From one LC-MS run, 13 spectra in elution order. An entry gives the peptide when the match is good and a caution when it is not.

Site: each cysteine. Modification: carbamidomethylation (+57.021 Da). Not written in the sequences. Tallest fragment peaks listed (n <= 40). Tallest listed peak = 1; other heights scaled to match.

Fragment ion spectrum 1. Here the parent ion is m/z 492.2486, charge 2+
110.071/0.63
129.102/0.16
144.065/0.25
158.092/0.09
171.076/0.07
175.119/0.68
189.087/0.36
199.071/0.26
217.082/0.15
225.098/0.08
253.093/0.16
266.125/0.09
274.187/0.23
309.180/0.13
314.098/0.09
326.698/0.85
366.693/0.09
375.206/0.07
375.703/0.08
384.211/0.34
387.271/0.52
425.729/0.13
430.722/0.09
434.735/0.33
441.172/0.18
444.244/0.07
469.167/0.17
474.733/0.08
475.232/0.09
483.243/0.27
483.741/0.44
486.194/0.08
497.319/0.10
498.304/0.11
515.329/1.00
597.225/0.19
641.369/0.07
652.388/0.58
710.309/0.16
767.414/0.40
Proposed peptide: DTDHQLVR
ID confidence: 99%
Mods: none | Error: -0.6 ppm | Species: Prevotella intermedia
Identified fragments: y1 175.119, y2 274.187, y3 387.271, y4 515.329, y5 652.388, y5(2+) 326.698, y6 767.414, y6(2+) 384.211, y7(2+) 434.735, b2 217.082, b4 469.167, b5 597.225, b6 710.309, y1-NH3 158.092, y4-H2O 497.319, y4-NH3 498.304, y6-H2O(2+) 375.206, y7-H2O(2+) 425.729, b2-H2O 199.071, b3-H2O 314.098, a2 189.087, a4 441.172, prec-H2O(2+) 483.243, int DH-CO 225.098, int DH 253.093, int HQ 266.125, imm(H) 110.071

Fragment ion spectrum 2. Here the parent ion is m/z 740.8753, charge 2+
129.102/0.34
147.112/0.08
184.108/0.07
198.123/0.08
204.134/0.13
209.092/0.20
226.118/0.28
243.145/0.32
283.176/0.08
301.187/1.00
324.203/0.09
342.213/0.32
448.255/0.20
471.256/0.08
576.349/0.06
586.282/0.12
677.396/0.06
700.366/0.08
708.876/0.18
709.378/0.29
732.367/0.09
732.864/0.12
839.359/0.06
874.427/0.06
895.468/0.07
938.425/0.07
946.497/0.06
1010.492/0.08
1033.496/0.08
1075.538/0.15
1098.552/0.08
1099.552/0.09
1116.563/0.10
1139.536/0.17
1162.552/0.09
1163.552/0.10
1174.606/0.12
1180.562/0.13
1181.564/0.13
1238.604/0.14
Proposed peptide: NKVEDM(+15.99)ATKFPGK
ID confidence: 99%
Mods: oxidation on M6 | Error: -2.1 ppm
Identified fragments: y1 147.112, y2 204.134, y3 301.187, y4 448.255, y5 576.349, y6 677.396, y8 895.468, y9 1010.492, y10 1139.536, y11 1238.604, b2 243.145, b3 342.213, b4 471.256, b5 586.282, b9 1033.496, b10 1180.562, y1-H2O 129.102, y3-H2O 283.176, y9-CH4SO 946.497, y10-CH4SO 1075.538, y11-CH4SO 1174.606, b2-NH3 226.118, b3-H2O 324.203, b10-CH4SO 1116.563, b10-H2O 1162.552, prec-CH4SO(2+) 708.876, prec-NH3(2+) 732.367, prec-CH4SO(2+) 13C 709.378, prec-NH3(2+) 13C 732.864, b10-H2O 13C 1163.552, b10 13C 1181.564

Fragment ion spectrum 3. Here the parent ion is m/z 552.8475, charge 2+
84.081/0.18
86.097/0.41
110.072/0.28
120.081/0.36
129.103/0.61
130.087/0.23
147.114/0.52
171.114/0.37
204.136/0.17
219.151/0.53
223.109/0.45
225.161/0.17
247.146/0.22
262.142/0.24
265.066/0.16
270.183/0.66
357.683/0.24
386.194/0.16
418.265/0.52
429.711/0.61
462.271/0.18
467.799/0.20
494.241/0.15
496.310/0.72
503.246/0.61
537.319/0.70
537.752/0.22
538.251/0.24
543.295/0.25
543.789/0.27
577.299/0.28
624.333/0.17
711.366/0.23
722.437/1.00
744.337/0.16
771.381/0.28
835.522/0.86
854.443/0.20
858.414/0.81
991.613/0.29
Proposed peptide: IGVLGKPHGVK
ID confidence: 99%
Mods: none | Error: -1.0 ppm | Species: Prevotella intermedia
Identified fragments: y1 147.114, y5 537.319, y7 722.437, y8 835.522, y8(2+) 418.265, y9(2+) 467.799, y10 991.613, y10(2+) 496.310, b2 171.114, b3 270.183, y1-H2O 129.103, y1-NH3 130.087, imm(K-NH3) 84.081, imm(L/I) 86.097, imm(H) 110.072

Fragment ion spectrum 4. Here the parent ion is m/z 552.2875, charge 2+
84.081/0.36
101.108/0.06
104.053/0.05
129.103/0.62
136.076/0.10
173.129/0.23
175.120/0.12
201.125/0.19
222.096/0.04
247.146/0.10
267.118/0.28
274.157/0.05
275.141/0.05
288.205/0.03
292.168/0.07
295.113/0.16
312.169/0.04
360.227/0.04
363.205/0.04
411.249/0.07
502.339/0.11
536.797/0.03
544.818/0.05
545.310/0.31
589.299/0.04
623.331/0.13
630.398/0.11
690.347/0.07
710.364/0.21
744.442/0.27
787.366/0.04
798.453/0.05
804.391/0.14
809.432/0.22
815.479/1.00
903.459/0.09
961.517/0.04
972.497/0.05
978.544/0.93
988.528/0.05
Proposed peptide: SLVNTNDAAAK
ID confidence: 90%
Mods: none | Error: -1.3 ppm
Identified fragments: y4 360.227, y6 589.299, y7 690.347, y8 804.391, y9 903.459, b2 201.125, y1-H2O 129.103, y8-NH3 787.366, a2 173.129, imm(K-NH3) 84.081, imm(K) 101.108
Another precursor seems to contribute: MYVSPDHVR (2+, m/z 552.27): y1 175.120, b2 295.113, y3 411.249, y5 623.331, y6 710.364, y7 809.432, y8 972.497

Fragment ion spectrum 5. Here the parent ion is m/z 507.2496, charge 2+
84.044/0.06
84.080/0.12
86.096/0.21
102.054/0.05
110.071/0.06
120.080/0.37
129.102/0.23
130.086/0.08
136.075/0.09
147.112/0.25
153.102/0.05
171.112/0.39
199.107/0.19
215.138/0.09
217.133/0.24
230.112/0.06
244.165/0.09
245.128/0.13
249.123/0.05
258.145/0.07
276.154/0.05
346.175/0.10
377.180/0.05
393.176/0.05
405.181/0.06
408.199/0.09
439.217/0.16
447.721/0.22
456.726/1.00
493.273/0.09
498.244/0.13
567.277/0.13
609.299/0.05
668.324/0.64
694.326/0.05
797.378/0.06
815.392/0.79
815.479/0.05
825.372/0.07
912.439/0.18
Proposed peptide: TPFTQYEK
ID confidence: 99%
Mods: none | Error: -1.9 ppm
Identified fragments: y1 147.112, y2 276.154, y3 439.217, y4 567.277, y5 668.324, y6 815.392, y6(2+) 408.199, y7 912.439, y7(2+) 456.726, b2 199.107, b3 346.175, y1-H2O 129.102, y1-NH3 130.086, y2-H2O 258.145, y6-H2O 797.378, y7-H2O(2+) 447.721, a2 171.112, prec-H2O(2+) 498.244, int PF-CO 217.133, int TQ 230.112, int PF 245.128, int FT 249.123, int FTQ 377.180, int TQY 393.176, imm(E-H2O) 84.044, imm(K-NH3) 84.080, imm(E) 102.054, imm(F) 120.080, imm(Y) 136.075

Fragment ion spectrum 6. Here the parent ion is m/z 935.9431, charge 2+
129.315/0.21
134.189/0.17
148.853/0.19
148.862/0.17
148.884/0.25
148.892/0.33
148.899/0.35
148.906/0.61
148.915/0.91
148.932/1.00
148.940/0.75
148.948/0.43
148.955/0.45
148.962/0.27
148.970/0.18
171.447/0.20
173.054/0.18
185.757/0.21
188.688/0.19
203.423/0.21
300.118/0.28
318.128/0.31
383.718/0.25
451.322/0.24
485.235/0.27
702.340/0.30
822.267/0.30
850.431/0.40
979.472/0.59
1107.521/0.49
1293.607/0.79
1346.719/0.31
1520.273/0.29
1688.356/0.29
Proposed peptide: TSEFLWQEGHTAHATR
ID confidence: 90%
Mods: none | Error: -2.2 ppm | Species: Prevotella intermedia
Identified fragments: y8 850.431, y9 979.472, y10 1107.521, y11 1293.607, b3 318.128, b3-H2O 300.118

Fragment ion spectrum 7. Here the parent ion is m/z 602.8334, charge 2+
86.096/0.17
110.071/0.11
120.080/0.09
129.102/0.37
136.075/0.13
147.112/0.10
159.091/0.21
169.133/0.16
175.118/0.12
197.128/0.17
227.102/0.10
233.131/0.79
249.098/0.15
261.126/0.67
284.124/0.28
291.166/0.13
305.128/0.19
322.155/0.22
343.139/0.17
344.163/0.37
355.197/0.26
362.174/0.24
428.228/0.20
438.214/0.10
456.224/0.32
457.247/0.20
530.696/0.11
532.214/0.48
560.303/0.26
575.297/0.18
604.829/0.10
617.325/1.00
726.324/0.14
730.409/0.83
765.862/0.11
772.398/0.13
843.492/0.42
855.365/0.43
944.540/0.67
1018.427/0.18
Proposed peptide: M(+15.99)LTIIGPTASGK
ID confidence: 99%
Mods: oxidation on M1 | Error: -0.9 ppm | Species: Prevotella intermedia
Identified fragments: y1 147.112, y3 291.166, y6 560.303, y7 617.325, y8 730.409, y9 843.492, y10 944.540, b2 261.126, b3 362.174, y1-H2O 129.102, b2-CH4SO 197.128, b3-H2O 344.163, b4-H2O 457.247, a2 233.131, imm(L/I) 86.096

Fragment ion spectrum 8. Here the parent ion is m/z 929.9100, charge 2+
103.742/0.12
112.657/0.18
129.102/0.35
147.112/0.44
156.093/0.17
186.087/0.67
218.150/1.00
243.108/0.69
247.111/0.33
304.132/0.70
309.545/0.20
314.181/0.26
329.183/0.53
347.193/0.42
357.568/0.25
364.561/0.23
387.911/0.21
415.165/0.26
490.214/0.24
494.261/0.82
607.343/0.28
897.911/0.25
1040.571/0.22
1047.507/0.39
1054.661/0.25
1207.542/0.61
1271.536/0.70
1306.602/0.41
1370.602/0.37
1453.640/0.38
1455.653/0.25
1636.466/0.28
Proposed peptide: GQGVM(+15.99)VCM(+15.99)NNELFEAK
ID confidence: 99%
Mods: oxidation on M5 and oxidation on M8 | Error: -0.3 ppm
Identified fragments: y1 147.112, y2 218.150, y3 347.193, y4 494.261, y5 607.343, y10 1271.536, y11 1370.602, b2 186.087, b3 243.108, y1-H2O 129.102, y3-H2O 329.183, y9-CH4SO 1047.507, y10-CH4SO 1207.542, y11-CH4SO 1306.602, y12-CH4SO 1453.640, prec-CH4SO(2+) 897.911, int VM(+15.99) 247.111, int GVM(+15.99) 304.132

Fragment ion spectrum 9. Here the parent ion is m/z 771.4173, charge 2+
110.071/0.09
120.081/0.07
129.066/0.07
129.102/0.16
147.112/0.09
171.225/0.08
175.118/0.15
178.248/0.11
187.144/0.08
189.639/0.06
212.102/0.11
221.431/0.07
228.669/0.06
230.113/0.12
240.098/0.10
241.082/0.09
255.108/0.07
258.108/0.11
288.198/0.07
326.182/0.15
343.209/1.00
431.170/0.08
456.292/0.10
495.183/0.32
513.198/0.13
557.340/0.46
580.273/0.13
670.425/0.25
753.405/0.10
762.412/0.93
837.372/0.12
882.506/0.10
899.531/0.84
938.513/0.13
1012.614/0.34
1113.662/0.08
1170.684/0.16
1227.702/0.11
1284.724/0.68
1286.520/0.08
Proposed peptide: QEGGGTIQTITIPAR
ID confidence: 50%
Competing matches: QEGGGTLQTITIPAR (confidence 50%)
Mass alone cannot separate the I and L versions.
Identified fragments, assuming the first: y1 175.118, y3 343.209, y4 456.292, y5 557.340, y6 670.425, y8 899.531, y9 1012.614, y10 1113.662, y11 1170.684, y12 1227.702, y13 1284.724, b2 258.108, y3-NH3 326.182, y8-NH3 882.506, b2-H2O 240.098, b2-NH3 241.082, b6-NH3 513.198, a2 230.113, prec-H2O(2+) 762.412

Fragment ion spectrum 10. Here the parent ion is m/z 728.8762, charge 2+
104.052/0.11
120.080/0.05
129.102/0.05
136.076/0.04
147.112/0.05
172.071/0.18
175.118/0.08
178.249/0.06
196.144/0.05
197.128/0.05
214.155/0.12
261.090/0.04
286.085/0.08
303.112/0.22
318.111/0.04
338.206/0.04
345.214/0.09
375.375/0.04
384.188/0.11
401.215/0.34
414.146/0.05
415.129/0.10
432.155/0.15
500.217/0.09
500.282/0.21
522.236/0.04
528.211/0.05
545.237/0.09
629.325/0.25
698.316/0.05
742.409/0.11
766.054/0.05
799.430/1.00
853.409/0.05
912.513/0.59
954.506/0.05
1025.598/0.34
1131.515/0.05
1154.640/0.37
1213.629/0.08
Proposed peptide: NGMELLGIEVPER
ID confidence: 99%
Mods: none | Error: -0.9 ppm | Species: Prevotella intermedia
Identified fragments: y1 175.118, y3 401.215, y4 500.282, y5 629.325, y6 742.409, y7 799.430, y8 912.513, y9 1025.598, y10 1154.640, b2 172.071, b3 303.112, b4 432.155, b5 545.237, y3-NH3 384.188, b3-NH3 286.085, b4-H2O 414.146, b4-NH3 415.129, b5-NH3 528.211, b7-NH3 698.316, int VP 197.128, int ME 261.090, int GME 318.111, imm(M) 104.052

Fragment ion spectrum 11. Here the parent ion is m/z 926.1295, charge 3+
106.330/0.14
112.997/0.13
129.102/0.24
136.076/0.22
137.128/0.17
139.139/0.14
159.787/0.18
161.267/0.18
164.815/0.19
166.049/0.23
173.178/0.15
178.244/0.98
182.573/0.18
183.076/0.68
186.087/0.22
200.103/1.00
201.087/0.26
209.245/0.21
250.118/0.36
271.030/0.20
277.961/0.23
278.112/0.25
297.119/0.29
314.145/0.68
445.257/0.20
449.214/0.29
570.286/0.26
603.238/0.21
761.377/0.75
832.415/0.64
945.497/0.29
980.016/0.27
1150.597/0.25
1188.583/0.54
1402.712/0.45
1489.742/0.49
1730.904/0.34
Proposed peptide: AQNYAEAANLLQSTLDQLAGNDEKAK
ID confidence: 90%
Mods: none | Error: -0.3 ppm
Identified fragments: y7 761.377, y8 832.415, y9 945.497, y11 1188.583, y13 1402.712, y14 1489.742, y16 1730.904, y22(2+) 1150.597, b2 200.103, b3 314.145, y1-H2O 129.102, b2-NH3 183.076, b3-NH3 297.119, int AN 186.087, int AE 201.087, int NY-CO 250.118, int NY 278.112, imm(Y) 136.076

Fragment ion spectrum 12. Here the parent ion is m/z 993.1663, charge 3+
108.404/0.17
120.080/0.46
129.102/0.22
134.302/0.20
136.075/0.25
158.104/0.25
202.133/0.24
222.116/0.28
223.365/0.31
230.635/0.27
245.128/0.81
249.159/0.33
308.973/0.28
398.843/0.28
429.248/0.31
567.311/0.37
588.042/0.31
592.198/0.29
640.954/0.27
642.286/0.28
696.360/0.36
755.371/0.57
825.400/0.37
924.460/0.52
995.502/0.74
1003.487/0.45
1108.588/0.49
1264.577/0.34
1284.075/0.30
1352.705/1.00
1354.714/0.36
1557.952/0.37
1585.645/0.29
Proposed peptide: IYSSTAPKDDWLFTPFIAVEEGSIYK
ID confidence: 90%
Mods: none | Error: -0.9 ppm
Identified fragments: y5 567.311, y6 696.360, y7 825.400, y8 924.460, y9 995.502, y10 1108.588, y12 1352.705, b11 1264.577, y1-H2O 129.102, a2 249.159, int PF 245.128, int PFIA 429.248, int PKDDW 642.286, int PKDDWL 755.371, imm(F) 120.080, imm(Y) 136.075

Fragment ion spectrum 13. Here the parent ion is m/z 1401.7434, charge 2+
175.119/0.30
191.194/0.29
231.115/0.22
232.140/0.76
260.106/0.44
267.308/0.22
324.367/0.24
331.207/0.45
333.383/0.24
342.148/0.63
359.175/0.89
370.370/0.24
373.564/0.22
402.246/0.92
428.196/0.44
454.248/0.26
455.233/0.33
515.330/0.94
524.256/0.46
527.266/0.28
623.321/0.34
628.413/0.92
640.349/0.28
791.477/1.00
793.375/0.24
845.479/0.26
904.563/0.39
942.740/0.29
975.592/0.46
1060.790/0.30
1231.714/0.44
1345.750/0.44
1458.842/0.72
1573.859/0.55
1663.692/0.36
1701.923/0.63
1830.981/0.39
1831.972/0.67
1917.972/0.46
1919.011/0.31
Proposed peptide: QMVLSVLNSEQDLNQQALYLLAVGR
ID confidence: 99%
Mods: none | Error: -0.8 ppm
Identified fragments: y1 175.119, y2 232.140, y3 331.207, y4 402.246, y5 515.330, y6 628.413, y7 791.477, y8 904.563, y9 975.592, y11 1231.714, y12 1345.750, y13 1458.842, y14 1573.859, y15 1701.923, y16 1830.981, b2 260.106, b3 359.175, b3-NH3 342.148, b4-H2O 454.248, b4-NH3 455.233, b6-H2O 640.349, int MV 231.115, y16 13C 1831.972

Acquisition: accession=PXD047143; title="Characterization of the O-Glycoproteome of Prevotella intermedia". The sample derives from Prevotella intermedia ATCC 25611 = DSM 20706. The sample: strain: ATCC 25611. Protein digestion was performed with trypsin. The mass spectrometer used for acquisition was Orbitrap Fusion Lumos.